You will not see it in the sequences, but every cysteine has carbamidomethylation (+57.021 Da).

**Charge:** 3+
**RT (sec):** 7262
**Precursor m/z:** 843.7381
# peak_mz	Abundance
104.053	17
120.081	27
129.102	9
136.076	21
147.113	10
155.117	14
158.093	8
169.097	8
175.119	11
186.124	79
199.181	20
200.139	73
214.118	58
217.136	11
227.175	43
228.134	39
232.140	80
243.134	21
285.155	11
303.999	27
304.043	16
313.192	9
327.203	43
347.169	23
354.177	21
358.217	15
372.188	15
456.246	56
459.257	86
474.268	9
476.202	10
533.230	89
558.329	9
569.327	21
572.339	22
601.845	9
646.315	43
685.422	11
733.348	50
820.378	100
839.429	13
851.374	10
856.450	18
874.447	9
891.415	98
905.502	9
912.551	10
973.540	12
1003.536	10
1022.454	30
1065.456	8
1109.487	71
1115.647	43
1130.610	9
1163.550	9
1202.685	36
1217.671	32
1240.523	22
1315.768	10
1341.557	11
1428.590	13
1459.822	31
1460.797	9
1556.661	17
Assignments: 820.378 y8, 891.415 y9, 533.230 y5, 232.140 y2, 186.124 a2, 1109.487 y11, 214.118 b2, 456.246 b4, 733.348 y7, 646.315 y6, 327.203 b3, 228.134 VGA internal, 1022.454 y10, 120.081 immonium F, 347.169 y3, 1240.523 y12, 243.134 LE internal, 569.327 b5, 856.450 b8-18, 1556.661 y16, 104.053 immonium M, 1428.590 y14, 973.540 b9, 1341.557 y13, 175.119 y1, 476.202 y4, 158.093 y1-17
First choice: NVLEIGTFVGASTMSMASSIGEDGR
ID confidence: 99%
Matched intensity: 60%
Precursor neutral mass: 2528.192 Da
Another precursor seems to contribute: LLMLSSMNILLPASGK [z=2] - 147.113 y1, 227.175 b2, 358.217 b3, 459.257 y5, 558.329 b5, 572.339 y6, 685.422 y7, 912.551 y9, 1003.536 b9

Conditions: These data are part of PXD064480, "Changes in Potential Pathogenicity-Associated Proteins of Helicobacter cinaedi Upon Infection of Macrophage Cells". The sample under study is from Helicobacter cinaedi CCUG 18818 = ATCC BAA-847. Proteolysis: trypsin. These spectra were measured on Q Exactive HF.